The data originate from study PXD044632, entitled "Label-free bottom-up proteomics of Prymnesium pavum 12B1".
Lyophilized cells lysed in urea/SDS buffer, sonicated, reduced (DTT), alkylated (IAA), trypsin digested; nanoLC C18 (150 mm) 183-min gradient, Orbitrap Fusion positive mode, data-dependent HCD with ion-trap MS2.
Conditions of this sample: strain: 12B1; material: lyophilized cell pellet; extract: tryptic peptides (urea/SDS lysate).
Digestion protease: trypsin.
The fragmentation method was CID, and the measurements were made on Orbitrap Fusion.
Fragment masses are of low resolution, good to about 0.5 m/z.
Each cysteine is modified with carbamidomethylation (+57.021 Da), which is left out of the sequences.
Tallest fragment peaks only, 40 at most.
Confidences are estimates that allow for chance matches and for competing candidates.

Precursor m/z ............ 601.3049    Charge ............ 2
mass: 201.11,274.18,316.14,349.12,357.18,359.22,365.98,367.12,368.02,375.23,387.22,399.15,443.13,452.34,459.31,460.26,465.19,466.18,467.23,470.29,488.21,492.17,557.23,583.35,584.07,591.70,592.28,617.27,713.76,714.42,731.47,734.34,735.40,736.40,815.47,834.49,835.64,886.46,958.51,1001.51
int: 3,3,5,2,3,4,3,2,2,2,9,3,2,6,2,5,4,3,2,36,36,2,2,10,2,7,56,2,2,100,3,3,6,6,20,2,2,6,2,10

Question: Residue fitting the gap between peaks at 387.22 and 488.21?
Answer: The interval measures 100.99 and matches threonine (T), residue mass 101.05.

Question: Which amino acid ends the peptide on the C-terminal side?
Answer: K, that is, lysine.

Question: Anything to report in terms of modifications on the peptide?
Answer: Modifications to report: none.

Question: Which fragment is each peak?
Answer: 201.11 (b2) | 316.14 (b3) | 359.22 (a4) | 387.22 (b4) | 459.31 (y4) | 460.26 (a5) | 470.29 (b5-H2O) | 488.21 (b5) | 592.28 (p-H2O++) | 714.42 (y7) | 815.47 (y8) | 886.46 (y9) | 958.51 (b10) | 1001.51 (y10)

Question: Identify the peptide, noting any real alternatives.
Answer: LSDATPSANTPK
Estimated probability: 99%

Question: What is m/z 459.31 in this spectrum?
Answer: The ion at m/z 459.31 is y4, corresponding to the last 4 residues (NTPK), charge 1+.

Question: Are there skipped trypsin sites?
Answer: No missed sites.